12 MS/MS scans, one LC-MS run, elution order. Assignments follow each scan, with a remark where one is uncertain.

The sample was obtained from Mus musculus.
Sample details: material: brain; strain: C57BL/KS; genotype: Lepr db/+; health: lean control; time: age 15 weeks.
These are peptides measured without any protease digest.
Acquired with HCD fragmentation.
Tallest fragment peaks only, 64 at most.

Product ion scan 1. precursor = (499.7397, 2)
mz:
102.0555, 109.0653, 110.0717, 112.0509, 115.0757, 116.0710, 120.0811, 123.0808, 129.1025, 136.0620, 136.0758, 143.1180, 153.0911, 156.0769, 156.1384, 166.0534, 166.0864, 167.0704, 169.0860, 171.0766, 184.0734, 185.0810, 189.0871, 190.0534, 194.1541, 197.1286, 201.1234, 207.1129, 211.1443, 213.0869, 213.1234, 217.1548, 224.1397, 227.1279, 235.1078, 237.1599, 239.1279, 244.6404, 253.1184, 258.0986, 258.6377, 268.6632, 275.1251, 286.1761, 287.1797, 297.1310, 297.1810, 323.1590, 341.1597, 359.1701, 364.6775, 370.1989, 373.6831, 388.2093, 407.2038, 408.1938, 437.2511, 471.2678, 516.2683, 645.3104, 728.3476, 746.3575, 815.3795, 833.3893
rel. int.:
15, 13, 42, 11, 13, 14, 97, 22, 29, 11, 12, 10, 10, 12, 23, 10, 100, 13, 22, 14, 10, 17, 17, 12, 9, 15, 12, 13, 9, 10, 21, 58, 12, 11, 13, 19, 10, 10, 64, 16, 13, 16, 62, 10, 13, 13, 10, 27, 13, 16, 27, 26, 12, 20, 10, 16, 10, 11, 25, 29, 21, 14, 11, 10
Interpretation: HHLQETSF 90%
Explained peaks: 102.0555 -> E immonium; 110.0717 -> H immonium; 120.0811 -> F immonium; 166.0864 -> y1; 171.0766 -> int TS-H2O; 189.0871 -> int TS; 235.1078 -> y2-H2O; 253.1184 -> y2; 258.6377 -> b4^2+; 275.1251 -> b2; 323.1590 -> b5^2+; 364.6775 -> b6-H2O^2+; 370.1989 -> b3-H2O; 373.6831 -> b6^2+; 388.2093 -> b3; 408.1938 -> b7-H2O^2+; 516.2683 -> b4; 645.3104 -> b5; 728.3476 -> b6-H2O; 746.3575 -> b6; 815.3795 -> b7-H2O; 833.3893 -> b7

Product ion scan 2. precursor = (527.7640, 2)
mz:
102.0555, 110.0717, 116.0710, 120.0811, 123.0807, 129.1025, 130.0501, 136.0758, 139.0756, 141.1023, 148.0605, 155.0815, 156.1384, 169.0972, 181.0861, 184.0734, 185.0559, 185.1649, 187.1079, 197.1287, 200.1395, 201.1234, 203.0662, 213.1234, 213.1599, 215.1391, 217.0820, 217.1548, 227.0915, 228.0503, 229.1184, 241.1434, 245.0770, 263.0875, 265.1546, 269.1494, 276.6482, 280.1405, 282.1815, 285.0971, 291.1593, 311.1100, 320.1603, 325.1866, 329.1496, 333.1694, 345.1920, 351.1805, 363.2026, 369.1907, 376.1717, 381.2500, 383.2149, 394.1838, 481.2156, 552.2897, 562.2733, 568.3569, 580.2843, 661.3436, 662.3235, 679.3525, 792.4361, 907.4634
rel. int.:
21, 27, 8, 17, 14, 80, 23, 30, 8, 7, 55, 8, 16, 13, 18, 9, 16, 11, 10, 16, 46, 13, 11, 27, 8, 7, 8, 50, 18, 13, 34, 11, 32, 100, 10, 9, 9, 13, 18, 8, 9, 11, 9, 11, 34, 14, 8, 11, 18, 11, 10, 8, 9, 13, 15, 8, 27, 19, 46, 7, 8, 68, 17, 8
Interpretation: AAHNSVVIDE 99%
Explained peaks: 102.0555 -> E immonium; 110.0717 -> H immonium; 130.0501 -> y1-H2O; 148.0605 -> y1; 245.0770 -> y2-H2O; 263.0875 -> y2; 280.1405 -> b3; 376.1717 -> y3; 394.1838 -> b4; 481.2156 -> b5; 552.2897 -> a6; 562.2733 -> b6-H2O; 580.2843 -> b6; 661.3436 -> y6; 662.3235 -> b7-NH3; 679.3525 -> b7; 792.4361 -> b8; 907.4634 -> b9

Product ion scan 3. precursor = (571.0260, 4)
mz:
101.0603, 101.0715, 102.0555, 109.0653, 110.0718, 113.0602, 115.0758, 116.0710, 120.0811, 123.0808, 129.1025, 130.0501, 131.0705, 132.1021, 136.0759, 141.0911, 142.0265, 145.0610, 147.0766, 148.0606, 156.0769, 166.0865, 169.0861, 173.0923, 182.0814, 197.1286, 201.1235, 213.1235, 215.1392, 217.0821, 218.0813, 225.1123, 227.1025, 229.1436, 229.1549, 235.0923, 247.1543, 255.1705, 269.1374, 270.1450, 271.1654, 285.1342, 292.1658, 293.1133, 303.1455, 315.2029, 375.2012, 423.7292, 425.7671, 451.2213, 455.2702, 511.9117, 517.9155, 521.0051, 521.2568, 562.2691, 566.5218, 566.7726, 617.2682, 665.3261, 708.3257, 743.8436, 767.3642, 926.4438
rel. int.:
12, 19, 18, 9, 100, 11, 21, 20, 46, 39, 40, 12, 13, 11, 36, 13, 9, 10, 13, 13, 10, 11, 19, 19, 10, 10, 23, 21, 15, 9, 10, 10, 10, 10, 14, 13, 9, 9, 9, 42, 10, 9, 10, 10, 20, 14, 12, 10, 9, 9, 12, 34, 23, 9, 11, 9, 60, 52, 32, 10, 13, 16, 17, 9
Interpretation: EAHKSEIAHRYNDLGEQHF 90%
Explained peaks: 101.0715 -> Q immonium; 102.0555 -> a1; 110.0718 -> H immonium; 120.0811 -> F immonium; 136.0759 -> Y immonium; 166.0865 -> y1; 173.0923 -> a2; 217.0821 -> int SE; 225.1123 -> b4-NH3^2+; 285.1342 -> y2-H2O; 303.1455 -> y2; 517.9155 -> b13^3+; 521.0051 -> y17^4+; 521.2568 -> y17^4+ 13C; 566.5218 -> parent-H2O^4+; 566.7726 -> parent-NH3^4+; 617.2682 -> y5; 708.3257 -> y11^2+; 743.8436 -> y12^2+; 767.3642 -> b13-H2O^2+

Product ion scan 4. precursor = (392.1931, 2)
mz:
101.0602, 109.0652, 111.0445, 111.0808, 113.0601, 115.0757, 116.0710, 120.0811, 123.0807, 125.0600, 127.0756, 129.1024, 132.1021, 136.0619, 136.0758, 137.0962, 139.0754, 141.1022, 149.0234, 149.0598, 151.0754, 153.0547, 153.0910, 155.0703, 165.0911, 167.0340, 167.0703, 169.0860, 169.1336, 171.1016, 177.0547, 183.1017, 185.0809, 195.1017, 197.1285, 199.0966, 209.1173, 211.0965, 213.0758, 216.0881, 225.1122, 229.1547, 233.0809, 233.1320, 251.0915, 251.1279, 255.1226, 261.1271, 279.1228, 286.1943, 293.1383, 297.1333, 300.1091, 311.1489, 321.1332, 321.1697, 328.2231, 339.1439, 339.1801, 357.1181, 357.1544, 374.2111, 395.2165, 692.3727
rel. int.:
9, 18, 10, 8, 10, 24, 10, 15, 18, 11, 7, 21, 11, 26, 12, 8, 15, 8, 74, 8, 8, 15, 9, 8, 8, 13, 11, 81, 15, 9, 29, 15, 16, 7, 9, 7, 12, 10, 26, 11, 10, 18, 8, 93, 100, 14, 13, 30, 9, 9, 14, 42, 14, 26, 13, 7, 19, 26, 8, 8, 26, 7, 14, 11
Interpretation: none found

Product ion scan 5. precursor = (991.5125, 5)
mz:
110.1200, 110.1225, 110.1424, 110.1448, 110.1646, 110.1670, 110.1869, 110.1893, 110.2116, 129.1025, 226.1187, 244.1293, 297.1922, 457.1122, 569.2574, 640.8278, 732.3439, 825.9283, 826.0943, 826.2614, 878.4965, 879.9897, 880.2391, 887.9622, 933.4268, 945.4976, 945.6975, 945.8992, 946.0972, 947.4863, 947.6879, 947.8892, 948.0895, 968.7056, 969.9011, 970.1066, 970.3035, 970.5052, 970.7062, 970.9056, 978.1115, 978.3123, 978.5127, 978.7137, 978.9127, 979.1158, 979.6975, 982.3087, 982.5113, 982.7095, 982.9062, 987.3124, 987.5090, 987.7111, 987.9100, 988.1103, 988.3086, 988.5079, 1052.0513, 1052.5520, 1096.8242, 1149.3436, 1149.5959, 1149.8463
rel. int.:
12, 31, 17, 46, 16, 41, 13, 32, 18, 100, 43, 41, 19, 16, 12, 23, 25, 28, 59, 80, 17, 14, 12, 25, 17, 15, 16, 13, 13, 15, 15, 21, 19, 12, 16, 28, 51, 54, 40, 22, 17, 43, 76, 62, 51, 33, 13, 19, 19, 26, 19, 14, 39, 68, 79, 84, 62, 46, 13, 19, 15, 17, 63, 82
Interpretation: no confident match

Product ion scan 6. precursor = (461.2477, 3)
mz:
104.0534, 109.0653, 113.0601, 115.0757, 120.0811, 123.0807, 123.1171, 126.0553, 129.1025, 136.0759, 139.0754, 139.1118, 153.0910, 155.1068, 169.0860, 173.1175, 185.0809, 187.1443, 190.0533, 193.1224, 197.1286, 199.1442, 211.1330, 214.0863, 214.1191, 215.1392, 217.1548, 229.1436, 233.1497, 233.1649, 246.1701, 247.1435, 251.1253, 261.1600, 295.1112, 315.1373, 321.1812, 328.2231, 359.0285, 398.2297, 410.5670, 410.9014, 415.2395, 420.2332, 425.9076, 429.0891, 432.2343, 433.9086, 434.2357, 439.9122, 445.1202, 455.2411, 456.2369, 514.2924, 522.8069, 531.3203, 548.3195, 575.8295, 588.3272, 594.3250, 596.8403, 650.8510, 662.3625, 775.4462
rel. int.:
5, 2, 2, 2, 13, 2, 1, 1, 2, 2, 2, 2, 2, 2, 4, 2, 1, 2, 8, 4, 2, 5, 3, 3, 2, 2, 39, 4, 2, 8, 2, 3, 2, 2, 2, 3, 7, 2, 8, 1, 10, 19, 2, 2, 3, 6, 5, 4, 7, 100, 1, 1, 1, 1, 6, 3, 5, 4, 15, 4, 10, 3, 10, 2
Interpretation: none found

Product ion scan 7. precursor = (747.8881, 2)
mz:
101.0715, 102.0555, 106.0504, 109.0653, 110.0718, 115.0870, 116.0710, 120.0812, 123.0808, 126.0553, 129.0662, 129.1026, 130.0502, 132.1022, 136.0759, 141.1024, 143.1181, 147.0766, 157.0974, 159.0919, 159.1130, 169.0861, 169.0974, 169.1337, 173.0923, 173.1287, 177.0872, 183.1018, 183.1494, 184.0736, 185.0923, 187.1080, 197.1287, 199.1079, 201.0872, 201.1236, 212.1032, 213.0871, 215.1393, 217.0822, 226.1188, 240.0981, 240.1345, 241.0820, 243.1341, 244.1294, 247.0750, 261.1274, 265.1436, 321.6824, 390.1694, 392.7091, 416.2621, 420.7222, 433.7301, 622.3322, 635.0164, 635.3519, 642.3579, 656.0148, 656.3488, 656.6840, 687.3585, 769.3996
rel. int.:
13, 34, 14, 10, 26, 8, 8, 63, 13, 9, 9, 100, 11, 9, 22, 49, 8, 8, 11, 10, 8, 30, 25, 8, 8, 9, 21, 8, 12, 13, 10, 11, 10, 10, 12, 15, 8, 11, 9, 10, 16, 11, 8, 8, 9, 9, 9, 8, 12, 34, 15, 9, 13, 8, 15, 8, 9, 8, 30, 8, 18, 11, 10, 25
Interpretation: KASPCAPPSVPTTAAP 30%
Explained peaks: 116.0710 -> y1; 169.0974 -> y2-H2O; 187.1080 -> y2; 240.1345 -> y3-H2O; 656.3488 -> y7

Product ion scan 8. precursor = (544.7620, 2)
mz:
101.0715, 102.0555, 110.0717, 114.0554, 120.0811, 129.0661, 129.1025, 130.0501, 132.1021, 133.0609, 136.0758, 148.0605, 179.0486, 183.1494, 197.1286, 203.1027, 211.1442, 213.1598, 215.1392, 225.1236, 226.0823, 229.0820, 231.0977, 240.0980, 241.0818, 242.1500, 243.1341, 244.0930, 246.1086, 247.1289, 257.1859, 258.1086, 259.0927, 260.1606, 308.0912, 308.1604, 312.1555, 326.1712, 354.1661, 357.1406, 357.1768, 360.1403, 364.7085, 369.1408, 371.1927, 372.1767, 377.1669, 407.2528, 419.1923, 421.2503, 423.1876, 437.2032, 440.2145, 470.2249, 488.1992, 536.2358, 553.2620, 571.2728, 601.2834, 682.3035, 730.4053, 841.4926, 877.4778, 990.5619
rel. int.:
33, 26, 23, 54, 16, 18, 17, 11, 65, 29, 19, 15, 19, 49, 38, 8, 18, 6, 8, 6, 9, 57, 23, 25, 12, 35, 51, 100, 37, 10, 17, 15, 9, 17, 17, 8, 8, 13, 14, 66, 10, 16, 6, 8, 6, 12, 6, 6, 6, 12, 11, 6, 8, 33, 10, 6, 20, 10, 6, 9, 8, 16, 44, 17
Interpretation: [Acetyl]-ADQLTEEQI 99%
Explained peaks: 101.0715 -> Q immonium; 102.0555 -> E immonium; 114.0554 -> b1; 132.1021 -> y1; 229.0820 -> b2; 242.1500 -> y2-H2O; 243.1341 -> y2-NH3; 260.1606 -> y2; 357.1406 -> b3; 357.1768 -> int DQL; 360.1403 -> int TEE; 371.1927 -> y3-H2O; 372.1767 -> y3-NH3; 470.2249 -> b4; 488.1992 -> int TEEQ; 553.2620 -> b5-H2O; 571.2728 -> b5; 601.2834 -> y5-H2O; 682.3035 -> b6-H2O

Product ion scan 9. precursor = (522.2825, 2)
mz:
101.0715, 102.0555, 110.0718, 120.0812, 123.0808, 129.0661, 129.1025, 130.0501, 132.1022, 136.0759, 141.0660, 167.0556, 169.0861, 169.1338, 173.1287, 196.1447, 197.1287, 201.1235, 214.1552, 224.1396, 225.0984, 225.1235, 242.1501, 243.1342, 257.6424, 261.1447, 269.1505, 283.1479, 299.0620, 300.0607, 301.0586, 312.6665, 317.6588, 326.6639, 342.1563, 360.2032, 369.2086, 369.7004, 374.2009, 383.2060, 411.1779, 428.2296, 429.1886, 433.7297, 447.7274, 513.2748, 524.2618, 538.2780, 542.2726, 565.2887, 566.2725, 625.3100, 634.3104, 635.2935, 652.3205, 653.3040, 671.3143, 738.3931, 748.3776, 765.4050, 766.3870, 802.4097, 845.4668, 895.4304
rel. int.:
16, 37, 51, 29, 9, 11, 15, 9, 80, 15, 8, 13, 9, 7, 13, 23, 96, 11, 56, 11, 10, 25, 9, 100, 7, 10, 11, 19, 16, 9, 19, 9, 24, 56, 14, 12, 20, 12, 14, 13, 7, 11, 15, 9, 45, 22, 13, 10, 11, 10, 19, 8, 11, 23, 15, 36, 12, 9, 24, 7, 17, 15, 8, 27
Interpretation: QLGFHSIEL 80%
Explained peaks: 101.0715 -> a1; 102.0555 -> E immonium; 110.0718 -> H immonium; 120.0812 -> F immonium; 132.1022 -> y1; 173.1287 -> int SI-CO; 201.1235 -> int SI; 214.1552 -> a2; 224.1396 -> b2-H2O; 225.0984 -> int HS; 225.1235 -> b2-NH3; 242.1501 -> b2; 243.1342 -> y2-H2O; 261.1447 -> y2; 283.1479 -> b5-H2O^2+; 326.6639 -> b6-H2O^2+; 342.1563 -> int GFH; 383.2060 -> b7-H2O^2+; 428.2296 -> b4-H2O; 429.1886 -> int GFHS; 447.7274 -> b8-H2O^2+; 513.2748 -> parent-H2O^2+; 565.2887 -> b5-H2O; 566.2725 -> b5-NH3; 652.3205 -> b6-H2O; 653.3040 -> b6-NH3; 765.4050 -> b7-H2O; 766.3870 -> b7-NH3; 802.4097 -> y7; 895.4304 -> b8-NH3

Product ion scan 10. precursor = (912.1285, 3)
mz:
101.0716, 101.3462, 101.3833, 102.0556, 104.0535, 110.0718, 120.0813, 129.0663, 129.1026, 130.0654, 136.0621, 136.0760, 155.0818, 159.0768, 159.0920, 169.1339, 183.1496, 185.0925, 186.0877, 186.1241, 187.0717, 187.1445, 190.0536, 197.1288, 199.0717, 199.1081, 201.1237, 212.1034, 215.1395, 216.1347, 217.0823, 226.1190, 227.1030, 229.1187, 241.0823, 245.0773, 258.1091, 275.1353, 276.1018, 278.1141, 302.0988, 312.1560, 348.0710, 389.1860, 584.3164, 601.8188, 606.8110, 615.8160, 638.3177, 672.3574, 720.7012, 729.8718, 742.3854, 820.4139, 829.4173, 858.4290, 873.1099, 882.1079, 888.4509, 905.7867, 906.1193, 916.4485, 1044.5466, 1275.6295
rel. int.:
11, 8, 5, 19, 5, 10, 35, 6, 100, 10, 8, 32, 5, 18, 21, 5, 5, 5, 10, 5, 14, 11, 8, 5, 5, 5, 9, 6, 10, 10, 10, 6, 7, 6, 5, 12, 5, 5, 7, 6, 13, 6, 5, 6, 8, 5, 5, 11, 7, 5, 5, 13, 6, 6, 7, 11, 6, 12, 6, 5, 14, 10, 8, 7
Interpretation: unassigned

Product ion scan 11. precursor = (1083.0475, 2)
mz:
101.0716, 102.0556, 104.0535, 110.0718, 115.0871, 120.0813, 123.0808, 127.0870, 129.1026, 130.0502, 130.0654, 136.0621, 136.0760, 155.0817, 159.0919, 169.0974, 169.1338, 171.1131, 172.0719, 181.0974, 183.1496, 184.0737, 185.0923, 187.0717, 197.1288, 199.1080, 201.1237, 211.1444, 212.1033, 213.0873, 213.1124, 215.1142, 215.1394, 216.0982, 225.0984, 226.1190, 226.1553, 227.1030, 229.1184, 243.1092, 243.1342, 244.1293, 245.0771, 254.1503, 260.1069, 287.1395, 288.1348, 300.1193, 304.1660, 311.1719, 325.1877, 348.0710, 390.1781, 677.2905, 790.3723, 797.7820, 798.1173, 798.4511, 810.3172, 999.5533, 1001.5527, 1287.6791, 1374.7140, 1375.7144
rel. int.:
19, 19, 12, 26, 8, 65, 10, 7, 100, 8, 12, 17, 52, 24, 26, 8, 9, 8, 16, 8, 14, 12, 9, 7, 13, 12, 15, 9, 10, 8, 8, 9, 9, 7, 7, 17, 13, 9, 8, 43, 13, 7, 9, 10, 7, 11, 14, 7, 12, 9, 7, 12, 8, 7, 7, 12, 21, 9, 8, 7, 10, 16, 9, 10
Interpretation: unassigned

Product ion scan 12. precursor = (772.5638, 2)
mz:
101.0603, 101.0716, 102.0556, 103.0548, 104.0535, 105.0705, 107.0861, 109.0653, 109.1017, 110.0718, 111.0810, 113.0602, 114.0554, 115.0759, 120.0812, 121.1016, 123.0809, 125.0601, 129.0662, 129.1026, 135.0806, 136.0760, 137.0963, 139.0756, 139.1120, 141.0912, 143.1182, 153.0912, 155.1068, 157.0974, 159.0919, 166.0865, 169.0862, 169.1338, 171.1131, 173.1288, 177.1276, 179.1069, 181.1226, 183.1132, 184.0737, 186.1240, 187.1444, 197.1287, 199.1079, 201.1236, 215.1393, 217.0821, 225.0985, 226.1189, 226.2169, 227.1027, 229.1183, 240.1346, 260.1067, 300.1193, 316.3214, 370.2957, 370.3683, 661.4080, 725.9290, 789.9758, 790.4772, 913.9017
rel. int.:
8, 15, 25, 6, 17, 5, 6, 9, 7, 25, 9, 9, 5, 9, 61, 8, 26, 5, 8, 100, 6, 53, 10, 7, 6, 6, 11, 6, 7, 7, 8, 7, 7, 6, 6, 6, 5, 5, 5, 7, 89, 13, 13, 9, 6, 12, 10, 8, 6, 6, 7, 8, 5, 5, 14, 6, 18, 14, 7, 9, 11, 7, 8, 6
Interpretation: no reliable match